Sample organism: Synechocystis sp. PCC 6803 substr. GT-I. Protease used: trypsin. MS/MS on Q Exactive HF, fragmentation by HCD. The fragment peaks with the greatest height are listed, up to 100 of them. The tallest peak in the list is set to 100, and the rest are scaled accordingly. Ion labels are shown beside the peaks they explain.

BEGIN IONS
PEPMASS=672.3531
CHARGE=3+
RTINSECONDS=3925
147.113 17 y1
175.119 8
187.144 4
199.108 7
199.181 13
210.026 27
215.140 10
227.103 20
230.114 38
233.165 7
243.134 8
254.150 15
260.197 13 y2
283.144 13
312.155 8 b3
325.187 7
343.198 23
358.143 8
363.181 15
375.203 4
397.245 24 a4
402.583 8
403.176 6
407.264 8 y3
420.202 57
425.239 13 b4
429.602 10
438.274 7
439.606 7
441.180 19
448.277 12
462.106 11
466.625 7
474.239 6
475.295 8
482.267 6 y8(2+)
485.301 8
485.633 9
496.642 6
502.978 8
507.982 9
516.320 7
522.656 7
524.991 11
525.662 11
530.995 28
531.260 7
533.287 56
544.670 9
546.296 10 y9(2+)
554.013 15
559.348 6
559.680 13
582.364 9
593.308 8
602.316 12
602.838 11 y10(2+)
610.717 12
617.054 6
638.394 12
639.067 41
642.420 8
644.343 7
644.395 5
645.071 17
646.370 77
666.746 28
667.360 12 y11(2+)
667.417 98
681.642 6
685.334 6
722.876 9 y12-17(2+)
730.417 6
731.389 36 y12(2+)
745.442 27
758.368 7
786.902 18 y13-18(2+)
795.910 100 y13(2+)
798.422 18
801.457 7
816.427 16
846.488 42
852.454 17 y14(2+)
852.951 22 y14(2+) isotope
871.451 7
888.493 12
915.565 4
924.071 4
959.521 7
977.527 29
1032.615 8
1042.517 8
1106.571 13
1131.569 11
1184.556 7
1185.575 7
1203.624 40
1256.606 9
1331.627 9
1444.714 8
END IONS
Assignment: [Gln->pyro-Glu]-QSLIEQELQREEAAFLK
Match probability: 0.99
Molecular formula: C89H143N23O30 | Backbone bonds with an ion: 10 of 16 | Protein match: Alanine--tRNA ligase (alaS, P74423) | Position in protein: 347-363 | Taxon: Synechocystis sp. | Precursor neutral mass: 2014.037 Da